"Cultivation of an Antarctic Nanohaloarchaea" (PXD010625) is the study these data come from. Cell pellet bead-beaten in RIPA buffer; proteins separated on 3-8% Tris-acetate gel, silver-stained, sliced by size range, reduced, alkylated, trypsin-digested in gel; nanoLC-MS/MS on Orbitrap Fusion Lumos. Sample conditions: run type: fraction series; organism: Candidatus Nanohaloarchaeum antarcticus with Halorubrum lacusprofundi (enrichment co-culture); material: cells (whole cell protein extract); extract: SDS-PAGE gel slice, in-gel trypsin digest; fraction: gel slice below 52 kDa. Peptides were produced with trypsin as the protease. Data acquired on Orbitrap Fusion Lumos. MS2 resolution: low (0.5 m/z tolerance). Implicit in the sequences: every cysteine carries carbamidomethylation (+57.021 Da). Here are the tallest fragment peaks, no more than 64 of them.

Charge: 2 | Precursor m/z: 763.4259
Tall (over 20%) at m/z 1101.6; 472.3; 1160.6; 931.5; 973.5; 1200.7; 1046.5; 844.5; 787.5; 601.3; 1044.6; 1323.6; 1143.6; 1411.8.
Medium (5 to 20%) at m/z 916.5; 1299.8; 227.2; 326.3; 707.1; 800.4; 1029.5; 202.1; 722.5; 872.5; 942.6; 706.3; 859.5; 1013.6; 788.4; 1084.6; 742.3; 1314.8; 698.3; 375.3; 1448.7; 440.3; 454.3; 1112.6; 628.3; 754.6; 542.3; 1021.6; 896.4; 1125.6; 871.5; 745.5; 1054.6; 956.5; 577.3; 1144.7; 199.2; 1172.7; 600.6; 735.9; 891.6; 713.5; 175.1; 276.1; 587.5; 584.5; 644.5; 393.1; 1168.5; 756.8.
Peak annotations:
- 175.1: y1
- 276.1: y2
- 375.3: y3
- 788.4: y7
- 859.5: y8
- 916.5: y9
- 973.5: y10
- 1044.6: y11
- 1101.6: y12
- 1200.7: y13
- 1299.8: y14
- 707.1: y15 2+
- 227.2: b2
- 326.3: b3
- 713.5: y6-H2O
- 956.5: y10-NH3
- 1084.6: y12-NH3
- 542.3: y12-H2O 2+
- 891.6: b11-H2O
- 199.2: a2
- 454.3: a5
- 754.6: prec-H2O 2+
Plausible peptides:
1. ILVVGAGGAGNNQVTR - 90%
Formula: C64H112N22O21; Error: +0.0 ppm; Cleavages seen: 12 of 15; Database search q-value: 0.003; Precursor neutral mass: 1524.837 Da